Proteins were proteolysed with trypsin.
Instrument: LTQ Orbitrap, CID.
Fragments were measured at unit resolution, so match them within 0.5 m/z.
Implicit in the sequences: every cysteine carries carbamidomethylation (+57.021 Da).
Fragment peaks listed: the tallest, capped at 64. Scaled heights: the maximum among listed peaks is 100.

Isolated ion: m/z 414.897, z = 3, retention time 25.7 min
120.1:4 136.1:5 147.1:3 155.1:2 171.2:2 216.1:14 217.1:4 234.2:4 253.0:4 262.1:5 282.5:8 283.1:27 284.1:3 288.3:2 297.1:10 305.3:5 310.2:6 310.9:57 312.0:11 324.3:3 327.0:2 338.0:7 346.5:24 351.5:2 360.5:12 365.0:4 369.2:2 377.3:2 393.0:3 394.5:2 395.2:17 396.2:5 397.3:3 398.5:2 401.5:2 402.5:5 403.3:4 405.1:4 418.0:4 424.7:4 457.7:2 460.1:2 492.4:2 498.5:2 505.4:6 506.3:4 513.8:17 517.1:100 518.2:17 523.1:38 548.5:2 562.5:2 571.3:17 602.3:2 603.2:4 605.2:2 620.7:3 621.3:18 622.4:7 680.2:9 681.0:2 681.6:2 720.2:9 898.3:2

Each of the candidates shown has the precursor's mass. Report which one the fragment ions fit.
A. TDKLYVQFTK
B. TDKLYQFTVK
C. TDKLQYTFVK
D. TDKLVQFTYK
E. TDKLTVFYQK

Chosen: A (TDKLYVQFTK). Matching b and y ions: 17 for A, 11 for B, 7 for C, 8 for D and 8 for E.

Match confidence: very high, 99%
Identified fragments: 120.1 imm. F; 136.1 imm. Y; 147.1 y1; 262.1 y4^2; 310.9 b5^2; 360.5 b6^2; 395.2 y3; 396.2 y3 iso1; 424.7 b7^2; 513.8 y8^2; 523.1 y4; 571.3 y9^2; 621.3 b5